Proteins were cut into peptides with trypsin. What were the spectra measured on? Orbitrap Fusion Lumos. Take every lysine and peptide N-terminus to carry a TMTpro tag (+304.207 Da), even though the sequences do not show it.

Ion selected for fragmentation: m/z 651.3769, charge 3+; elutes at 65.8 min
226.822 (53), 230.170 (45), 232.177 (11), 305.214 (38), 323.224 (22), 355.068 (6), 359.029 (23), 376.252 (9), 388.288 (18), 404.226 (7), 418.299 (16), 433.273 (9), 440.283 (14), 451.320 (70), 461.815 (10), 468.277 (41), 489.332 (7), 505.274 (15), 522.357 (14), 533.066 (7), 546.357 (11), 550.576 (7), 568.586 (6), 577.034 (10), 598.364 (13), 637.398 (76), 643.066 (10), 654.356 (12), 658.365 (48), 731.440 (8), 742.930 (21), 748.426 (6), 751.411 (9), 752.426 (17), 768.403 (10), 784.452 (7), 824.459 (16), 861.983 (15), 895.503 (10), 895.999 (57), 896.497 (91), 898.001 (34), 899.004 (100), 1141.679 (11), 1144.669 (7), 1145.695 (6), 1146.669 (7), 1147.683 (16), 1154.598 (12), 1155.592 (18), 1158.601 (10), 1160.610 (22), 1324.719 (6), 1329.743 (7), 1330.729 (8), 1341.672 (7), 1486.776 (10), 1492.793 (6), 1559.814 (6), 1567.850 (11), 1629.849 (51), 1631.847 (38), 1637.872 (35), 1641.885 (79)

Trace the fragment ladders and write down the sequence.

Precursor m/z 651.3769 at 3+ works out to 1951.109 Da neutral mass.

y series from the C-terminal end, starting value H2O + H+ (19.018):
y1 451.320: +432.302 = K(+304.21)
y2 637.398: +186.078 = W
y3 752.426: +115.028 = D
How far from the last y ion to MH+? 1199.69 = unidentified residues

Starting from a proton (1.007), the b series reads from the N-terminus:
b1 468.277: +467.270 = Y with the terminal +304.21
b2 654.356: +186.079 = W
b3 768.403: +114.047 = N

Between the cleavages of b 768.403 and y 752.426, by the precursor mass: 432.29 = K(+304.21)

The spectrum matches YWNKDWK, whose calculated mass is 1951.114 Da.

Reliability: very high, 99%
Ions assigned: y2 = 637.398, y1 = 451.320, b5++ = 658.365, b1 = 468.277, cleaved tag = 305.214, y6++ = 742.930, y3 = 752.426, a1 = 440.283, b2 = 654.356, b3 = 768.403, b6++ = 751.411